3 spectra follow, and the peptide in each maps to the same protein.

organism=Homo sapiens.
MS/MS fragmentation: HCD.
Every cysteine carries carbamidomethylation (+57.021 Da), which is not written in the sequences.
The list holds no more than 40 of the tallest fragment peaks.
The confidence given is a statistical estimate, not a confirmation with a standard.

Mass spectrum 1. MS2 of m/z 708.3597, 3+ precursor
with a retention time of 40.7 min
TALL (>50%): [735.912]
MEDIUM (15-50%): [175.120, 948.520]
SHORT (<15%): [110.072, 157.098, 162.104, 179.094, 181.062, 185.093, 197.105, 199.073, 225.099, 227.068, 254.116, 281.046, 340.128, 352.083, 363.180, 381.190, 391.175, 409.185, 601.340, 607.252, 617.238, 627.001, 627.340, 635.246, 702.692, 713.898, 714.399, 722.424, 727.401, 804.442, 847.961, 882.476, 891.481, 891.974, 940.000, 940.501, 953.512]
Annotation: y1 +R (175.120); y6 (722.424); y8 +PE (948.520); y10^2 +PR (601.340); y13^2 +PAT (735.912); y14^2 +H (804.442); y15^2 +S (847.961); y16^2 +S (891.481); y17^2 +P (940.000); y17^3 (627.001); y13-NH3^2 (727.401); y16-H2O^2 (882.476); b2-H2O (227.068); b6-H2O (635.246); int(PS-CO) (157.098); int(PS) (185.093); int(SH-CO) (197.105); int(SH) (225.099); int(PSSH) (409.185); Imm-H (110.072); y17^3 M+1 (627.340); y17^2 M+1 (940.501)
Sequence: EDPSSHPATPRPEFTSVIR (99%)

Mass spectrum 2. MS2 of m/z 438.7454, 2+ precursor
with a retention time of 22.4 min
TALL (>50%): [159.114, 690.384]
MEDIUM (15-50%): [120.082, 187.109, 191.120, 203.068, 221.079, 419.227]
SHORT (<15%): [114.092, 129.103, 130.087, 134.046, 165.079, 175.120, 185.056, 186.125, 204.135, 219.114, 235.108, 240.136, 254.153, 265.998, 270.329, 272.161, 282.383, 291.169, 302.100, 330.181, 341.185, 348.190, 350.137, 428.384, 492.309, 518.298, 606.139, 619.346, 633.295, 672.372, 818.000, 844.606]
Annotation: y2 +GK (204.135); y3 +S (291.169); y4 +G (348.190); y5 +A (419.227); y6 +V (518.298); y7 +T (619.346); y8 +A (690.384); b2 +SV (187.109); y1-H2O (129.103); y1-NH3 (130.087); y2-H2O (186.125); y4-H2O (330.181); y8-H2O (672.372); b3-H2O (240.136); b4-H2O (341.185); a2 (159.114); int(VAT-H2O) (254.153); int(VAT) (272.161)
Sequence: SVATVAGSGK (99%)

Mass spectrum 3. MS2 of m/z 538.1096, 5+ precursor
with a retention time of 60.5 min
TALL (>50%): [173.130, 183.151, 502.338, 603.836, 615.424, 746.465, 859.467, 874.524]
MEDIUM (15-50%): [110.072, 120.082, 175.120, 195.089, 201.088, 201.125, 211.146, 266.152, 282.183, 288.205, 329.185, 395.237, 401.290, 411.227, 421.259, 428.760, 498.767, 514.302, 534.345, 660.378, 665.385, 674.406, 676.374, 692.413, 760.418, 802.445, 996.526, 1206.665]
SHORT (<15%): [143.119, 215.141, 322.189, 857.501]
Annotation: y1 +R (175.120); y2 +F (322.189); y3 +V (421.259); y4 +I (534.345); y5 +M (665.385); y6 +H (802.445); y7 +G (859.467); y8 +H (996.526); y8^2 (498.767); y10 +PL (1206.665); y10^2 (603.836); y11^2 +L (660.378); y13^2 +AE (760.418); b7 (692.413); b8^2 +P (395.237); b7-H2O (674.406); a2 (143.119); int(PPA) (266.152); int(APL) (282.183); int(PLAE) (411.227); Imm-H (110.072); Imm-F (120.082)
Sequence: VALGHTLPPAPLAELPLHGHMIVFR (99%)

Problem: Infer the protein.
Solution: Neuronal PAS domain-containing protein 1 (NPAS1, Q99742).

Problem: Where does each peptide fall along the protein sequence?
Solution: VALGHTLPPAPLAELPLHGHMIVFR (284-308), SVATVAGSGK (382-391), EDPSSHPATPRPEFTSVIR (481-499).

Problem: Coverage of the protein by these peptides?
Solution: A total of 54 of 590 residues (9%).